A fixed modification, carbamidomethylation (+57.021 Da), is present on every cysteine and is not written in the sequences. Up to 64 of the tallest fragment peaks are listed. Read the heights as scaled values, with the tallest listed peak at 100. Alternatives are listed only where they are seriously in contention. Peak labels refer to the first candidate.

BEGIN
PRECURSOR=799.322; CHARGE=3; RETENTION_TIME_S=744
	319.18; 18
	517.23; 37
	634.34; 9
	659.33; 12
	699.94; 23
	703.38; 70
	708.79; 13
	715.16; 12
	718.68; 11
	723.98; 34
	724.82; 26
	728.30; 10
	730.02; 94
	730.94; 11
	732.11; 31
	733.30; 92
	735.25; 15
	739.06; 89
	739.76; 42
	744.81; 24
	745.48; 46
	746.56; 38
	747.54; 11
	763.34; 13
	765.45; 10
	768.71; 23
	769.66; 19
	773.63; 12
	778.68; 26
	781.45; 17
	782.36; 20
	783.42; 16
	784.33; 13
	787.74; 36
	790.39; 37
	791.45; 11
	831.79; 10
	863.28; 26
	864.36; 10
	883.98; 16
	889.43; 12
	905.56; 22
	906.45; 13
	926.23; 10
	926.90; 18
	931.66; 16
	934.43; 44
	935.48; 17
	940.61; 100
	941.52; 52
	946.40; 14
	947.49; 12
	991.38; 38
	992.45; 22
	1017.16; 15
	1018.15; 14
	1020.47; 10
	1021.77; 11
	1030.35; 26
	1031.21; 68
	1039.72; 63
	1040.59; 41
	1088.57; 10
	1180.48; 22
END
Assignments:
- y2 +HY, 319.18
- y4 +PT, 517.23
- y6 +CL, 790.39
- y8 +DD, 1020.47
- y9 +C, 1180.48
- y11++ +PK, 703.38
- y12++ +G, 732.11
- b5, 735.25
- b7 +GA, 863.28
- b8 +A, 934.43
- b9 +G, 991.38
- b10 +P, 1088.57
- b15++, 883.98
- b16++ +L, 940.61
- b18++ +PT, 1039.72
- b19+++ +H, 739.06
- y6 isotope, 791.45
- b7 isotope, 864.36
- b8 isotope, 935.48
- b9 isotope, 992.45
Candidate sequences:
1. CECREGAAGPKCDDCLPTHY (99%)
Modifications: only the fixed ones; Formula: C95H146N30O35S4; Theoretical neutral mass: 2394.9450 Da; Protein: Netrin-G2 (NTNG2, Q96CW9); Organism: Homo sapiens; Neutral mass: 2394.944 Da; Residues whose order the peaks leave open: C1-E5, G6-A7, P17-T18

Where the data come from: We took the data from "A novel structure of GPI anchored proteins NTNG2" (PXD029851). The sample is from Homo sapiens. The study examines which ethanolamine-phosphate on the GPI glycan (on the second or third mannose) bridges the GPI-anchored protein NTNG2. HA-tagged NTNG2 expressed in Expi293F cells was released by PI-PLC, purified, and its C-terminal GPI-linked peptide was characterised by LC-MS/MS. A single run is deposited. Enzyme used for proteolysis: chymotrypsin. The instrument used was LTQ Orbitrap Velos. Fragment tolerance: 0.5 m/z.